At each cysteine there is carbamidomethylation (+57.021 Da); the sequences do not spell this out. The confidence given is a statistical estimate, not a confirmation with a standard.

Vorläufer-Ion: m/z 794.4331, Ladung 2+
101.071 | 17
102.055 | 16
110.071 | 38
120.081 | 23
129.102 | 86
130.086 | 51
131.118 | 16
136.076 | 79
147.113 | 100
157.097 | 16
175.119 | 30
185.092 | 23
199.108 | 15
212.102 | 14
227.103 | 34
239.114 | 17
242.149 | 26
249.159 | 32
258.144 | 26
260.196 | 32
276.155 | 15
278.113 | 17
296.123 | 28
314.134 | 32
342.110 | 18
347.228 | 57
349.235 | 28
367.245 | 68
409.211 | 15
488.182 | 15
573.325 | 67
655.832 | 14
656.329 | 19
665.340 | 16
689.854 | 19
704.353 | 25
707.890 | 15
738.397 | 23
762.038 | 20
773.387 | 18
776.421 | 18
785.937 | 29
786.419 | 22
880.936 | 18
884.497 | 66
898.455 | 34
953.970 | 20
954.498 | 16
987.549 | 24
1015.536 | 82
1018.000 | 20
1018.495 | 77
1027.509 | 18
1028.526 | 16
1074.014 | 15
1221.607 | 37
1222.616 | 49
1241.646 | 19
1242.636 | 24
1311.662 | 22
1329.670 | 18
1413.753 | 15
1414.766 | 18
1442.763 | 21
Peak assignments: y1 = 147.11 | y2 = 260.20 | y3 = 347.23 | y5 = 573.33 | y9 = 1027.51 | y11 = 1221.61 | b3 = 367.25 | b8 = 884.50 | b9 = 1015.54 | y1-H2O = 129.10 | y1-NH3 = 130.09 | b3-H2O = 349.24 | b12-H2O++ = 655.83 | a9 = 987.55 | PES-H2O internal = 296.12 | PES internal = 314.13 | imm. E = 102.06 | b12-H2O++ 13C = 656.33 | y11 13C = 1222.62
First choice: LPRPPPPEMPESLK
Certainty: confident, 99%
PTMs: none
Calculated monoisotopic mass: 1586.8490 Da
Precursor mass error: +1.6 ppm
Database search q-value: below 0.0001
From protein: Solute carrier family 25 member 3 (Slc25a3, Q8VEM8)
Position in protein: 337-350
Protein's organism: Mus musculus
Observed mass: 1586.852 Da
Order taken from the database: L1-R3, P6-E8, P10-E11

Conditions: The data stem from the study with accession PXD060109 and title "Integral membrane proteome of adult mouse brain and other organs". The sample analysed here came from Mus musculus. Sample details: genotype: wild type; material: lung; extract: integral membrane fraction (carbonate-extracted); time: adult. Proteins were proteolysed with trypsin.